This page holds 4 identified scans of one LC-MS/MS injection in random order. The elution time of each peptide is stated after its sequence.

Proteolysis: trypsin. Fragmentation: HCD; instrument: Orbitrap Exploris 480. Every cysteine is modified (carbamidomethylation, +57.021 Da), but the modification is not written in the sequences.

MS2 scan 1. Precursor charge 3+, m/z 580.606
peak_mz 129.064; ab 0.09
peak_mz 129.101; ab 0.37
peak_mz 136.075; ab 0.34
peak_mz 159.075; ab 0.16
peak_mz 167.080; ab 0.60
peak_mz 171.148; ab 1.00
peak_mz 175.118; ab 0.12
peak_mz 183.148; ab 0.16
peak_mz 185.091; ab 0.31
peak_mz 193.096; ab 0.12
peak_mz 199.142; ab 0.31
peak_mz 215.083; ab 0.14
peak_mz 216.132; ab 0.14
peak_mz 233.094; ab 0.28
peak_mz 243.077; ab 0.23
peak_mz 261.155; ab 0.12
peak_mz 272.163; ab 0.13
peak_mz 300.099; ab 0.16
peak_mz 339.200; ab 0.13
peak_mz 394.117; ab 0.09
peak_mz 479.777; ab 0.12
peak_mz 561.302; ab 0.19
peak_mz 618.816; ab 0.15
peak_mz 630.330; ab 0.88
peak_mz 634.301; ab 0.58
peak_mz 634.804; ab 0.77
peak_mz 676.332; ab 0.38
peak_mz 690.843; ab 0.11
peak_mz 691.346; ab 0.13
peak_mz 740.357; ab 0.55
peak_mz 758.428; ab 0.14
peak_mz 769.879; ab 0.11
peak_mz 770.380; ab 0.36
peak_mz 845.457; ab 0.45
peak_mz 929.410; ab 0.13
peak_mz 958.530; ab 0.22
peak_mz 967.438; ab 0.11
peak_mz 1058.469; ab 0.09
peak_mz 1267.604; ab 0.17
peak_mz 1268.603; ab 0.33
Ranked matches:
1. EMGADDYLSKPFNPR (99%)
Annotated peaks: 175.118 = y1 +R, 630.330 = y5, 758.428 = y6 +K, 845.457 = y7 +S, 958.530 = y8 +L, 479.777 = y8²⁺, 561.302 = y9²⁺ +Y, 618.816 = y10²⁺ +D, 676.332 = y11²⁺ +D, 740.357 = y13²⁺ +GA, 243.077 = b2-H2O, 300.099 = b3-H2O, 233.094 = a2, 136.075 = imm. Y
RT: 34.1 min

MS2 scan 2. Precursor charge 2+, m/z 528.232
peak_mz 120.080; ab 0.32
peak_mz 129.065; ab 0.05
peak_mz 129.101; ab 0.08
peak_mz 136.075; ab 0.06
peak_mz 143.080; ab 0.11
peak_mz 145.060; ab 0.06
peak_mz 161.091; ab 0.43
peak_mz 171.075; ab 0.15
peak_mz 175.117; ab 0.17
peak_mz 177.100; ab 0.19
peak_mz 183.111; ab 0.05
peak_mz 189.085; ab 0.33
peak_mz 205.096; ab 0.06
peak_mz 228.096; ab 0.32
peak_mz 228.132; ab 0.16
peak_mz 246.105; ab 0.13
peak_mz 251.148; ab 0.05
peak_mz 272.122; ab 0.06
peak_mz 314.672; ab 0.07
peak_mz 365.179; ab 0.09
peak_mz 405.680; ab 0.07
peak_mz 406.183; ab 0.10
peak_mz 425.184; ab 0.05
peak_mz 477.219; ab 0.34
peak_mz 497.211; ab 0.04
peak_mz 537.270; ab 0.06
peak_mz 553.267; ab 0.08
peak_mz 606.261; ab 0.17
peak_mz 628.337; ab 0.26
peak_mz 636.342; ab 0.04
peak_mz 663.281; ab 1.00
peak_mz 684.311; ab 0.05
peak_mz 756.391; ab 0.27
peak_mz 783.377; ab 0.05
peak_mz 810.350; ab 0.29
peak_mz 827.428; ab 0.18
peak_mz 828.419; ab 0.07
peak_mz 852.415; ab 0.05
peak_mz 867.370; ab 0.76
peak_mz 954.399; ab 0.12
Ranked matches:
1. TSGFGEACAR (99%)
Annotated peaks: 175.117 = y1 +R, 406.183 = y3 +CA, 477.219 = y4 +A, 606.261 = y5 +E, 663.281 = y6 +G, 810.350 = y7 +F, 405.680 = y7²⁺, 867.370 = y8 +G, 954.399 = y9 +S, 189.085 = b2 +TS, 246.105 = b3 +G, 425.184 = y8-H2O²⁺, 171.075 = b2-H2O, 228.096 = b3-H2O, 161.091 = a2, 145.060 = int SG, 177.100 = int GF-CO, 205.096 = int GF, 120.080 = imm. F
RT: 16.3 min

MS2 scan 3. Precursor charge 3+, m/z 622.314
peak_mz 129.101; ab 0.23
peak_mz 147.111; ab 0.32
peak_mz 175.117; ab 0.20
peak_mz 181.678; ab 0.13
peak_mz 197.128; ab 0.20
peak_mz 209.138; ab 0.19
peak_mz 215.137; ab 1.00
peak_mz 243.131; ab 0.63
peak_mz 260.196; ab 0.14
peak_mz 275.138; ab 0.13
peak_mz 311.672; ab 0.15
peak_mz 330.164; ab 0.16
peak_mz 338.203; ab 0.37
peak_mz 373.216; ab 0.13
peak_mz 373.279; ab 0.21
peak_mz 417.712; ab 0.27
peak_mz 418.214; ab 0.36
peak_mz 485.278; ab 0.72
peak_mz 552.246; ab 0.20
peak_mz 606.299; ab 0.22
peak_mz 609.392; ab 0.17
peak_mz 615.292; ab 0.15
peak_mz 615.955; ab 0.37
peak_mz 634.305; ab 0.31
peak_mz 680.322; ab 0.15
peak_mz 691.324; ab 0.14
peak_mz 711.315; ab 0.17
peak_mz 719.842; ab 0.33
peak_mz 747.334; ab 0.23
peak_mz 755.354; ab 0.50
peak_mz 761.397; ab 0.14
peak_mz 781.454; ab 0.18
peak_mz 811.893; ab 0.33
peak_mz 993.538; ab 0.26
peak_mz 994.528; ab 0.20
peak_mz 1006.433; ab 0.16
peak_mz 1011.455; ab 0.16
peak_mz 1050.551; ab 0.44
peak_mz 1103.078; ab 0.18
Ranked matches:
1. EIIAGNGCGPN(deam)GDHVLLK (95%)
Annotated peaks: 147.111 = y1 +K, 260.196 = y2 +L, 373.279 = y3 +L, 781.454 = y7, 993.538 = y9 +PN(deam), 1050.551 = y10 +G, 634.305 = y12²⁺ +GC, 691.324 = y13²⁺ +N, 719.842 = y14²⁺ +G, 755.354 = y15²⁺ +A, 811.893 = y16²⁺ +I, 243.131 = b2 +EI, 129.101 = y1-H2O, 711.315 = y14-NH3²⁺, 338.203 = b3-H2O, 215.137 = a2
RT: 30.2 min

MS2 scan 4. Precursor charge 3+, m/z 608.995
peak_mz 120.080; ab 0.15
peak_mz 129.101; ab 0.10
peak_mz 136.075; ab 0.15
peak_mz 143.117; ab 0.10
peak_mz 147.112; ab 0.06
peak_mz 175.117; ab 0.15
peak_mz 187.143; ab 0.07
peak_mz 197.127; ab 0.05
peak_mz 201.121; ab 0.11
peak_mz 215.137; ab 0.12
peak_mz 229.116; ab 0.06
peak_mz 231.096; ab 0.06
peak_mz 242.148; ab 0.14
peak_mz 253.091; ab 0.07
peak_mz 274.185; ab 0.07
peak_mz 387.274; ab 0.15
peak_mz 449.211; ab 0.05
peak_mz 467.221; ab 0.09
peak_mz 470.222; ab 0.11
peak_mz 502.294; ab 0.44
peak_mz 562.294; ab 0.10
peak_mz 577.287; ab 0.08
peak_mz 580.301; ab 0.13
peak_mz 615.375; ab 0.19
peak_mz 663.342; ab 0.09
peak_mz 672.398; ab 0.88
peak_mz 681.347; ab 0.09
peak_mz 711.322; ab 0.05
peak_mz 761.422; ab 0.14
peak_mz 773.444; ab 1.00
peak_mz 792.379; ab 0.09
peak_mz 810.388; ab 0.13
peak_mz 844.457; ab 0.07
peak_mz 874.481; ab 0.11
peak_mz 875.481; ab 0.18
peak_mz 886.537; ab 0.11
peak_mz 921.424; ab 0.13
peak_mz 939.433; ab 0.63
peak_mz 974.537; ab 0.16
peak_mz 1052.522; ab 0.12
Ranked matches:
1. VEHTITEEITGIDIVR (99%)
Annotated peaks: 175.117 = y1 +R, 274.185 = y2 +V, 387.274 = y3 +I, 502.294 = y4 +D, 615.375 = y5 +I, 672.398 = y6 +G, 773.444 = y7 +T, 886.537 = y8 +I, 229.116 = b2 +VE, 467.221 = b4 +HT, 580.301 = b5 +I, 681.347 = b6 +T, 810.388 = b7 +E, 939.433 = b8 +E, 470.222 = b8²⁺, 1052.522 = b9 +I, 577.287 = b10²⁺ +T, 449.211 = b4-H2O, 562.294 = b5-H2O, 663.342 = b6-H2O, 792.379 = b7-H2O, 921.424 = b8-H2O, 201.121 = a2, 187.143 = int TI-CO, 197.127 = int TI-H2O, 215.137 = int TI, 231.096 = int TE
RT: 42.5 min